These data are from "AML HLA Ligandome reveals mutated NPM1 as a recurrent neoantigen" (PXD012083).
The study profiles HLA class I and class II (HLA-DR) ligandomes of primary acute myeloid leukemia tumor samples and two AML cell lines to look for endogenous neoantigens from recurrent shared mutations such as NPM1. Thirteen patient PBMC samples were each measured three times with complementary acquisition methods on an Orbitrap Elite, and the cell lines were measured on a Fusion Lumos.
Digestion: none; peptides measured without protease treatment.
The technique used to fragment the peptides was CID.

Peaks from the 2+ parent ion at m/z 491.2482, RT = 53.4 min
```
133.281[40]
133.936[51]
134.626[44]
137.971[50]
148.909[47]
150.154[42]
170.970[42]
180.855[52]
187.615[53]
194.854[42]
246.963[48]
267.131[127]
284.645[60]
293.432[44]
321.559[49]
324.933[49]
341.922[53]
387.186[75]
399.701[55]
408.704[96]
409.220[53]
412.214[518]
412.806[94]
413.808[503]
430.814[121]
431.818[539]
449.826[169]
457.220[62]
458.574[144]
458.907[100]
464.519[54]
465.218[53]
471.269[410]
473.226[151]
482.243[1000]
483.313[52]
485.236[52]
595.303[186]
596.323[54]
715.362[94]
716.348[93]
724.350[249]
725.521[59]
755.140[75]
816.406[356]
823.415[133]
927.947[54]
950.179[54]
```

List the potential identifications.
GTVEKEATF
ID confidence: confident, 99%

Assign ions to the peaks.
267.13 y2; 387.19 b4; 399.70 b8-H2O^2; 408.70 b8^2; 412.21 y7^2; 482.24 parent-H2O^2; 595.30 y5; 715.36 b7; 724.35 y6; 816.41 b8; 823.42 y7

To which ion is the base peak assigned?
mz=482.243; ion=parent-H2O^2; description=the whole peptide after loss of water

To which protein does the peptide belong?
Cold shock domain-containing protein E1 (CSDE1, O75534), residues 430 to 438.